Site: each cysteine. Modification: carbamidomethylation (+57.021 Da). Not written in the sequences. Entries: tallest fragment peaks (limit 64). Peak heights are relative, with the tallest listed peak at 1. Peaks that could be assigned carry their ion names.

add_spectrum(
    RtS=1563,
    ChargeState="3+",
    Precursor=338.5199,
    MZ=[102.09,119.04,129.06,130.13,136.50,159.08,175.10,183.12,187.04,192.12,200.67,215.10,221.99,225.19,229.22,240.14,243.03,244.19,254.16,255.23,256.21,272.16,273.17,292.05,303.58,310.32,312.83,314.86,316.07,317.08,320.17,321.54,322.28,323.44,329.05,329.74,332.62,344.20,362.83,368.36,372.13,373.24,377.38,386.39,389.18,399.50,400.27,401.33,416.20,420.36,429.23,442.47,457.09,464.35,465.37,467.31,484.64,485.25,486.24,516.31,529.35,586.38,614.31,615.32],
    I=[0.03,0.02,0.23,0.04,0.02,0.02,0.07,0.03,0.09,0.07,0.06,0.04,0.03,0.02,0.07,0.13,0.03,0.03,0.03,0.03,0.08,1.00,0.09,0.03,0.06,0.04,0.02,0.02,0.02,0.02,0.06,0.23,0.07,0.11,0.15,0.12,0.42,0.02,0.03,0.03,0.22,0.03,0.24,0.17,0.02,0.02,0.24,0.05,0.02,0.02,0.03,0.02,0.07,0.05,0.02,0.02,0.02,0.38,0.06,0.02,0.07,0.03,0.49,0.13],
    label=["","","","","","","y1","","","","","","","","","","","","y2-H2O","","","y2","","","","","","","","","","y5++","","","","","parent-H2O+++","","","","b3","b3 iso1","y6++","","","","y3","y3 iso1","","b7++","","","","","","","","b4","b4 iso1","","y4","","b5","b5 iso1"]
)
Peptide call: M(+15.99)IE(-18.01)IEKPR
Chance of being right: 85%
Close rivals: none of these (prob. 15%)
Chemical formula: C44H76N12O13S
Bond coverage: 6 of 7
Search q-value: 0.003
From protein: DNA-directed RNA polymerase subunit alpha (rpoA, A6QJ66)
Protein's organism: Staphylococcus aureus

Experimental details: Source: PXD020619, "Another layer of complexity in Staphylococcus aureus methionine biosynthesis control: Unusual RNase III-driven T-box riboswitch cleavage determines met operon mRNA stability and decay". The sample originates from Staphylococcus aureus subsp. aureus str. Newman. Conditions of this sample: strain: Newman; material: cells; medium: chemically defined medium without methionine; treatment: methionine addition after methionine deprivation; dose: 10 mM methionine; time: 60 min after methionine addition; method: Orbitrap Elite, label-free. Protease used: trypsin. The peptide ions were fragmented by CID. Fragment tolerance: 0.5 m/z.